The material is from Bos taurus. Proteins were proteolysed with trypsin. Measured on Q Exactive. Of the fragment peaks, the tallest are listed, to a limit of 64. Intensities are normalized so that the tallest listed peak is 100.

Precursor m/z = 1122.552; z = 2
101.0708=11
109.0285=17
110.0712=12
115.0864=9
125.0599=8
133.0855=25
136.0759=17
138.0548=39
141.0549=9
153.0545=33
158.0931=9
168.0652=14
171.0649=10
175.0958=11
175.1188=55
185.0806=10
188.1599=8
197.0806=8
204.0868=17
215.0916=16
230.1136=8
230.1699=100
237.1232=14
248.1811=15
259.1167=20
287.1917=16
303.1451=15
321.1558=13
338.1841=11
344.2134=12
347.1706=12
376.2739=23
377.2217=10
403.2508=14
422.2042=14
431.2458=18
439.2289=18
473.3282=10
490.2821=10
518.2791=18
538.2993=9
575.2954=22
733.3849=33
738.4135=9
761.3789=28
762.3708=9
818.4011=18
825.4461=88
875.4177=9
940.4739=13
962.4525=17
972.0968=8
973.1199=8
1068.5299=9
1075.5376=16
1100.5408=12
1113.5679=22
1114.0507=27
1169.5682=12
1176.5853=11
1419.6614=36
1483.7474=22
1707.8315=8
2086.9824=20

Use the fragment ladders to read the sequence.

The 2+ precursor at m/z 1122.552 corresponds to a neutral mass of 2243.089 Da.

y series, read from the C-terminus, beginning at water plus a proton (19.018):
y1 175.1188: +156.1010 = R
y2 338.1841: +163.0653 = Y
y3 439.2289: +101.0448 = T
y4 538.2993: +99.0704 = V
y6 738.4135: +200.1142 = a gap that could be L/I + S, or T + V
y7 825.4461: +87.0326 = S
y8 940.4739: +115.0278 = D
y9 1068.5299: +128.0560 = Q
y 1483.7474: +415.2175 = a gap that this step does not resolve
From the last y ion up to MH+: 760.35 = a gap that this step does not resolve

The b ions, taken from the N-terminus, build up from a proton (1.007):
b1 287.1917: +286.1844 = G with the terminal +229.16
b2 344.2134: +57.0217 = G
b3 431.2458: +87.0324 = S
b4 518.2791: +87.0333 = S
b5 575.2954: +57.0163 = G
b6 761.3789: +186.0835 = W
b7 818.4011: +57.0222 = G
b8 875.4177: +57.0166 = G
b9 962.4525: +87.0348 = S
b10 1075.5376: +113.0851 = L/I
b11 1176.5853: +101.0477 = T
b13 1419.6614: +243.0761 = a gap that could be D + Q, or E + N

So far the sequence reads (tmt)-GGSSGWGGSLTQDS[200.1142 Da]VTYR, with masses in place of the unread parts. Read L as L or I.

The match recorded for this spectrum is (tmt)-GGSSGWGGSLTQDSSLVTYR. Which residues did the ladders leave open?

200.1142 = SL (calculated 200.116)
Peptide mass: 2243.102 Da (calculated).

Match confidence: fairly high
Peaks accounted for: 175.1188: y1, 338.1841: y2, 439.2289: y3, 538.2993: y4, 738.4135: y6, 825.4461: y7, 940.4739: y8, 1068.5299: y9, 1483.7474: y14, 287.1917: b1, 344.2134: b2, 431.2458: b3, 518.2791: b4, 575.2954: b5, 761.3789: b6, 818.4011: b7, 875.4177: b8, 962.4525: b9, 1075.5376: b10, 1176.5853: b11, 1419.6614: b13, 158.0931: y1-NH3, 321.1558: y2-NH3, 422.2042: y3-NH3, 403.2508: a3, 490.2821: a4, 733.3849: a6, 1114.0507: precursor-NH3(2+), 230.1136: internal TQ, 101.0708: imm. Q, 136.0759: imm. Y, 230.1699: intact tag